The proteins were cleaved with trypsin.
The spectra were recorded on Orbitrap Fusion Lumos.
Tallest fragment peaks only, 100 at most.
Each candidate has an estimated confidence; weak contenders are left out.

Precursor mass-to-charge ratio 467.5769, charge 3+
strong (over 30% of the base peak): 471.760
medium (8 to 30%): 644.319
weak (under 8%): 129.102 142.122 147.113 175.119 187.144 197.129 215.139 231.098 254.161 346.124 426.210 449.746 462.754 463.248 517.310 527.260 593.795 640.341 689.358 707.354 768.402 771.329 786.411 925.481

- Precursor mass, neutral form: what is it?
  1399.709 Da, found by subtracting 1.00728 from the m/z and multiplying the difference by 3.

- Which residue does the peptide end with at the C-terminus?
  Arginine, i.e. R.

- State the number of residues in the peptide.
  A total of 12 residues.

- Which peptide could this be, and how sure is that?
  ITEDPRGDTLQR (confidence 0.99)

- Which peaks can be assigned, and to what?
  y1+ at 175.119; a2+ at 187.144; b2-H2O+ at 197.129; b2+ at 215.139; int. TE at 231.098; int. PR at 254.161; int. TED at 346.124; int. DPRG at 426.210; y8-H2O++ at 462.754; y8-NH3++ at 463.248; y8++ at 471.760; y4+ at 517.310; int. PRGDT at 527.260; y10++ at 593.795; int. PRGDTL at 640.341; y11++ at 644.319; y6+ at 689.358; y8-NH3+ at 925.481

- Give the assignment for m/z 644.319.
  mz=644.319; ion=y11++; description=the last 11 residues (TEDPRGDTLQR), charge 2+

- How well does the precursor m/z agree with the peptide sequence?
  The calculated m/z comes out at 467.5758, for an error of +2.4 ppm.

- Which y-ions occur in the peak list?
  y1, y4, y6, y8, y10 and y11.